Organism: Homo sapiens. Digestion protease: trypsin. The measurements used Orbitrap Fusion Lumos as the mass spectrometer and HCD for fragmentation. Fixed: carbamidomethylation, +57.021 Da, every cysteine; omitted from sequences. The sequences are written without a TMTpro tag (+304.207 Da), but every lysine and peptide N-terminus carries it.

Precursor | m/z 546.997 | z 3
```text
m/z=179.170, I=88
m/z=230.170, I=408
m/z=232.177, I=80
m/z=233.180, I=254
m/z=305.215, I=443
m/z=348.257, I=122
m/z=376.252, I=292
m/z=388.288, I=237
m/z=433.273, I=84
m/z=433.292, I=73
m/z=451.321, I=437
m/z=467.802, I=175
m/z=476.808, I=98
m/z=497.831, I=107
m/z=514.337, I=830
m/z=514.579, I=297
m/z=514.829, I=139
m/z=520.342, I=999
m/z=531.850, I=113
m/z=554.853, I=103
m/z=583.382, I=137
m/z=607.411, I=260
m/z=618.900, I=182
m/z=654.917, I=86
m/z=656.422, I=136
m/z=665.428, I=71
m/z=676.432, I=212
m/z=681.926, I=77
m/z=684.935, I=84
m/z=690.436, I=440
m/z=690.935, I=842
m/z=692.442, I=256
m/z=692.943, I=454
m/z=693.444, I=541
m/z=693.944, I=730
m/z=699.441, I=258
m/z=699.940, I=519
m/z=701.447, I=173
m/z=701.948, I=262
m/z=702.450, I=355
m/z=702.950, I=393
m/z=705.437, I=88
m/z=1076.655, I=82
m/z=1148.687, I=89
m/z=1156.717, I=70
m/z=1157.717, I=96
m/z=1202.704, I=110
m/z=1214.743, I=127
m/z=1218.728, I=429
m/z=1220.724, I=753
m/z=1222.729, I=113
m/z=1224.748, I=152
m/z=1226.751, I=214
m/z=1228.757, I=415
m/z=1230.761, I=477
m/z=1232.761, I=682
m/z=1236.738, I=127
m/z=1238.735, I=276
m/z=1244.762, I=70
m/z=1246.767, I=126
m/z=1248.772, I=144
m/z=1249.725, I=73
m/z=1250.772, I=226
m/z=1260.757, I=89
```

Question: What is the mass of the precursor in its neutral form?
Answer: Result 1637.969 Da; calc: (m/z − 1.00728) × 3.

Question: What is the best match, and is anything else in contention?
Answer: AGKS[Phospho]GVK
Est. probability: 0.99
Competing matches: n/a

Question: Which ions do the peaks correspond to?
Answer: whole tag (305.215), a1 (348.257), b1 (376.252), b2 (433.273), b3^2 (433.292), y1 (451.321), b4-H3PO4^2 (467.802), p-H3PO4^3 (514.337), y6-H3PO4^2 (583.382), y3 (607.411), y4-H3PO4 (676.432)

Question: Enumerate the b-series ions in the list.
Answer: b1, b2 and b3.

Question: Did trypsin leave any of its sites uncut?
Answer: 1 found, after K3.

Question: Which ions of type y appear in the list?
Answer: y1 and y3.

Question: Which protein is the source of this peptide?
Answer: Monocarboxylate transporter 1 (SLC16A1, P53985), residues 217 to 223.